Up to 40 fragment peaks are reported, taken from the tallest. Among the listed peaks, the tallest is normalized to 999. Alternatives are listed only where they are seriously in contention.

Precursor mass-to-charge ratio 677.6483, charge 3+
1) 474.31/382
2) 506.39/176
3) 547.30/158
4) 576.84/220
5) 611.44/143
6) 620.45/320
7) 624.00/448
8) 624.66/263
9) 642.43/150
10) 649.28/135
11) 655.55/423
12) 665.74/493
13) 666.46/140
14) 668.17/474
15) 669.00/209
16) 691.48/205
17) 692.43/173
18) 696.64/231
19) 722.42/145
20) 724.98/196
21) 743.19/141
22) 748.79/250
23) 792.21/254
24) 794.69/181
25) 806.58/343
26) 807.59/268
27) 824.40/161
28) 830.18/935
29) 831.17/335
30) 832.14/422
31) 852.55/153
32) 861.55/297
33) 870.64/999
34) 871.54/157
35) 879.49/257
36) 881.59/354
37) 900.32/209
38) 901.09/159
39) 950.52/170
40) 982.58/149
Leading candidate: YKPAFDPDM[Oxidation]ASTAWTWK
Confidence: very likely
Close rivals: none found
Calculated monoisotopic mass: 2029.9244 Da
Intensity explained: 28%
Bond coverage: 5 of 16
Stretches of unproven order: Y1-K2, P3-D6, P7-M9, S11-T12, A13-K17
Identified fragments: 576.84 (b10 2+) | 611.44 (b11-H2O 2+) | 620.45 (y4 or b11 2+) | 655.55 (y11 2+) | 691.48 (y5) | 722.42 (b6) | 861.55 (y7-H2O or y15-H2O 2+) | 870.64 (y15 2+) | 879.49 (y7) | 950.52 (y8)

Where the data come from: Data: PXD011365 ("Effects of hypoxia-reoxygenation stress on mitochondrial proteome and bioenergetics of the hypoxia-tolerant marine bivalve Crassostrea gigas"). The sample originates from Magallana gigas. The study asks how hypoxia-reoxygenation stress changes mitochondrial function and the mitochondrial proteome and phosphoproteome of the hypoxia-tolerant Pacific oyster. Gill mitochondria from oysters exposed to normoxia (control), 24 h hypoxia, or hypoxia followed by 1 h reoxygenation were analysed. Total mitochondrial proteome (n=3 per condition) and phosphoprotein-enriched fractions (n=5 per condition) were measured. Recorded for this sample: material: gill mitochondria; extract: phosphoprotein-enriched mitochondrial proteins. The peptides come from proteins digested with trypsin. Fragments were measured at unit resolution, so match them within 0.5 m/z.